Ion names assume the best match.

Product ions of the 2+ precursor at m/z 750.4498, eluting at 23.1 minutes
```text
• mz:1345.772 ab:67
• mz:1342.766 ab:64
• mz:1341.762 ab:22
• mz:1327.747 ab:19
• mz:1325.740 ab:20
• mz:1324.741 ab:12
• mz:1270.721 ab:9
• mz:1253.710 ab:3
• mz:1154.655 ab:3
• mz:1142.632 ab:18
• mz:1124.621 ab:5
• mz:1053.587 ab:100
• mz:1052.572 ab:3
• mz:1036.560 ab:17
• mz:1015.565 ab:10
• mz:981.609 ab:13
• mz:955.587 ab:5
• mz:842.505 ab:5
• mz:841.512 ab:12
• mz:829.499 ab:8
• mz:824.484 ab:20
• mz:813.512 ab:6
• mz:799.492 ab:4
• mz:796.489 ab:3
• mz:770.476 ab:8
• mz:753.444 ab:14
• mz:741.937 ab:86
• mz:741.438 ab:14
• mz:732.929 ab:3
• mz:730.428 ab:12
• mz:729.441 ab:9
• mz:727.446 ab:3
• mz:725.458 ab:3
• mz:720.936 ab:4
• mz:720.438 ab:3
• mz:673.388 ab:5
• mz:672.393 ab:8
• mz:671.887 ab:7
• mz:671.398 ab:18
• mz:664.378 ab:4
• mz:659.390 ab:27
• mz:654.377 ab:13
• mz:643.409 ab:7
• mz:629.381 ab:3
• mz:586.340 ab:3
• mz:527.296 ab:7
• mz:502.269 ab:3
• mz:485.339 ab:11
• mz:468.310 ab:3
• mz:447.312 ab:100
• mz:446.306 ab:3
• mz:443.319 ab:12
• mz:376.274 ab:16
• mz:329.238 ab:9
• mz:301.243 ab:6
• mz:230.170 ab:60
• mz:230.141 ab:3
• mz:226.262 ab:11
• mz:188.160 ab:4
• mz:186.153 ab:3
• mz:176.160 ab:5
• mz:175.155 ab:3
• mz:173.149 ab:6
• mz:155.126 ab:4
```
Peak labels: [(376.274, "y1 +K[TMT6plex]"), (447.312, "y2 +A"), (659.390, "y4 +PD"), (730.428, "y5 +A"), (829.499, "y6 +V"), (1015.565, "y8 +GE"), (586.340, "y9++ +R"), (329.238, "b1 +[TMT6plex]-V"), (485.339, "b2 +R"), (671.398, "b4 +GE"), (770.476, "b5 +V"), (841.512, "b6 +A"), (1053.587, "b8 +PD"), (527.296, "b8++"), (1124.621, "b9 +A"), (1154.655, "y9-NH3"), (468.310, "b2-NH3"), (654.377, "b4-NH3"), (753.444, "b5-NH3"), (824.484, "b6-NH3"), (1036.560, "b8-NH3"), (301.243, "a1"), (643.409, "a4"), (813.512, "a6"), (741.438, "prec-H2O++"), (741.937, "prec-NH3++"), (230.170, "whole tag")]
Putative peptide: [TMT6plex]-VRGEVAPDAK[TMT6plex], probability 99%
Mods: a TMT 6/10/11-plex tag on the N-terminus and a TMT 6/10/11-plex tag on K10; Molecular formula: C60[13C]8H116N16[15N]2O19; Calculated monoisotopic mass: 1498.8873 Da; Mass error: -1.5 ppm; Cleavages seen: 7 of 9; Source protein: Galectin-1 (LGALS1, P09382); Protein's organism: Homo sapiens; Neutral mass: 1498.885 Da; Order not fixed by the main ion series: G3-E4, P7-D8

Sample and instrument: Sample: Homo sapiens. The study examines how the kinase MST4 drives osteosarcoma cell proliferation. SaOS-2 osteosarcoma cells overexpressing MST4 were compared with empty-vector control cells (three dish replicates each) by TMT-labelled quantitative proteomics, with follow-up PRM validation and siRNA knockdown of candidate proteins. Conditions of this sample: strain: SaOS-2; material: osteosarcoma cells; tmt mix: MST4 overexpression and empty vector control, three replicates each. The digest was prepared with trypsin. Data were collected with HCD fragmentation on Orbitrap Fusion.